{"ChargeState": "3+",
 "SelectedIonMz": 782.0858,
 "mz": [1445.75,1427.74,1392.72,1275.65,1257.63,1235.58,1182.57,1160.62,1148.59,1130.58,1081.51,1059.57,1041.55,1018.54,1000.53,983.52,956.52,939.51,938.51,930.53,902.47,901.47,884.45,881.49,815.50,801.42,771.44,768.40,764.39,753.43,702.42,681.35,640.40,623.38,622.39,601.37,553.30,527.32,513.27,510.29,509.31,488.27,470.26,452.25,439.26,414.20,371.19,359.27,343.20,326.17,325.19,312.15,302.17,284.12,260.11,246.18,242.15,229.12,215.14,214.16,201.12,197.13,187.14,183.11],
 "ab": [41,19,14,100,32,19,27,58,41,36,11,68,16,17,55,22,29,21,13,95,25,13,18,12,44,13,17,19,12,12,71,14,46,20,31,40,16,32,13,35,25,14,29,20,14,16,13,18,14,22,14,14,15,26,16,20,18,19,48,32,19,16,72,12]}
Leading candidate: QITLALMQGLDTEDLTNQLVK
How sure: confident
Modified residues: none; Chemical formula: C101H174N26O35S; Calculated monoisotopic mass: 2343.2356 Da; Error: +0.0 ppm; Backbone bonds with an ion: 16 of 20; Organism: Saccharomyces cerevisiae; Peptide ends: one end was not made by the enzyme; Residues the ladder does not order: Q1-I2, L4-A5, N17-Q18, V20-K21
Explained peaks:
- 1275.65: y11
- 930.53: y8
- 187.14: internal IT-CO
- 702.42: y6
- 1059.57: y9
- 1160.62: y10
- 215.14: internal IT
- 640.40: b6
- 815.50: y7
- 1445.75: y13
- 601.37: y5
- 510.29: b5-NH3
- 1257.63: y11-H2O
- 214.16: a2
- 527.32: b5
- 622.39: b6-H2O
- 956.52: b9
- 509.31: b5-H2O
- 326.17: b3-NH3
- 939.51: b9-NH3
- 623.38: b6-NH3
- 246.18: y2
- 201.12: internal LD-CO
- 1427.74: y13-H2O
- 229.12: internal LD
- 242.15: b2
- 359.27: y3
- 771.44: b7
- 414.20: internal QGLD
- 260.11: internal MQ
- 197.13: internal IT-H2O
- 325.19: b3-H2O
- 343.20: b3
- 439.26: b4-NH3
- 938.51: b9-H2O
- 881.49: b8-H2O
- 753.43: b7-H2O

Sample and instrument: This one is from Saccharomyces cerevisiae. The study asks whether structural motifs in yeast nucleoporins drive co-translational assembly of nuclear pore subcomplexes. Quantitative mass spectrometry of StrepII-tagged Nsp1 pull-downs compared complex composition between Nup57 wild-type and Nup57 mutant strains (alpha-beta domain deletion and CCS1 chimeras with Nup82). Conditions of this sample: material: affinity pull-down eluate. The proteins underwent trypsin digestion. Tandem mass spectra were obtained on Orbitrap Fusion Lumos. Fragment peaks have been charge-reduced to 1+ wherever their charge could be determined.